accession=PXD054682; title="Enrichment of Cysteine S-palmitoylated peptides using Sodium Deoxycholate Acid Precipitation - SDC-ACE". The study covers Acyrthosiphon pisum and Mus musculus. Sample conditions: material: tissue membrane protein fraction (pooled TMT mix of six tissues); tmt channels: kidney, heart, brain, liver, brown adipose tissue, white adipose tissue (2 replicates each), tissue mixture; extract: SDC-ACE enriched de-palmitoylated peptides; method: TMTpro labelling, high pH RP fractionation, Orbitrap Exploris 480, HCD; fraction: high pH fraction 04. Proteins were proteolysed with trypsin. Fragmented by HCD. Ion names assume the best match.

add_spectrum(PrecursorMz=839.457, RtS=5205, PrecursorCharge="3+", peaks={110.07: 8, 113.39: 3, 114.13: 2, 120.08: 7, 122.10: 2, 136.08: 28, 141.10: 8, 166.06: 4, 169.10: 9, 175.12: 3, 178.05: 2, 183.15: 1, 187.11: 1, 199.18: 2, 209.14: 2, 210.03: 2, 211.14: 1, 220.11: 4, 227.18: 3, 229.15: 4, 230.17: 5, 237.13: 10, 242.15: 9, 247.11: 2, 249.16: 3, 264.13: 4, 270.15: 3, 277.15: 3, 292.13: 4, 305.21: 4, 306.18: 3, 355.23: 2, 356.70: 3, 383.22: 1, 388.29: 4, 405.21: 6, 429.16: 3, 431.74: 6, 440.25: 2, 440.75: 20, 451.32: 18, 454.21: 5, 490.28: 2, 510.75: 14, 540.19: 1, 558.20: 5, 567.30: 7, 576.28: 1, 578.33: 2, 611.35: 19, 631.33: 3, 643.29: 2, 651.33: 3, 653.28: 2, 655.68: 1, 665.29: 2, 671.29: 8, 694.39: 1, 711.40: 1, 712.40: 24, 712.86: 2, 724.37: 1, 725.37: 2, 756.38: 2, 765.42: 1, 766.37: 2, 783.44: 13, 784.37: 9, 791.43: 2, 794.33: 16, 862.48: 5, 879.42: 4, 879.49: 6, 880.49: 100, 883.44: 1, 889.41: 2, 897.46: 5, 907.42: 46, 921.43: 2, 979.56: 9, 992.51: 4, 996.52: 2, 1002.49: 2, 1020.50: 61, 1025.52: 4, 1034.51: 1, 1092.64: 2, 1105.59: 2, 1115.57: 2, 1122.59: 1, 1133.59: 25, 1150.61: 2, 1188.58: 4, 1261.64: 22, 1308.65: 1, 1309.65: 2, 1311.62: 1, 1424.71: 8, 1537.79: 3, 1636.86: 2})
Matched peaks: 110.07: Imm-H, 136.08: Imm-Y, 141.10: int. PA-CO, 169.10: int. PA, 199.18: int. IL-CO, 209.14: a2, 227.18: int. IL, 237.13: b2, 242.15: int. IQ, 249.16: int. YL-CO, 264.13: int. QY-CO, 270.15: int. PAT, 277.15: int. YL, 292.13: int. QY, 305.21: intact tag, 306.18: y2++, 355.23: int. LIQ, 356.70: y3++, 383.22: y4-H2O++, 405.21: int. IQY, 429.16: int. PSED, 431.74: y5-H2O++, 440.75: y5++, 451.32: y1, 454.21: b8++, 490.28: y6++, 510.75: b9++, 558.20: int. PSEDE, 567.30: b10++, 611.35: y2, 631.33: b11++, 665.29: b6, 671.29: int. PSEDEI, 694.39: y3-H2O, 712.40: y3, 712.86: b12++, 783.44: y4, 794.33: b7, 862.48: y5-H2O, 879.42: a8, 880.49: y5, 889.41: b8-H2O, 907.42: b8, 979.56: y6, 992.51: a9, 1002.49: b9-H2O, 1020.50: b9, 1092.64: y7, 1105.59: a10, 1115.57: b10-H2O, 1133.59: b10, 1261.64: b11, 1424.71: b12, 1537.79: b13, 1636.86: b14
First choice: VHPSEDEILIQYLVPATC(cam)K(tmtpro)
Certainty: very likely
Other candidates: none close
Modifications: carbamidomethylation on C18 and a TMTpro tag on K19
Molecular formula: C107[13C]7H183N25[15N]2O34S
Intensity explained: 83%
Backbone bonds with an ion: 14 of 18
Source protein: Huntingtin (Htt, P42859)
Location: 2707-2725
Protein's organism: Mus musculus
Order not fixed by the main ion series: V1-H2, P3-D6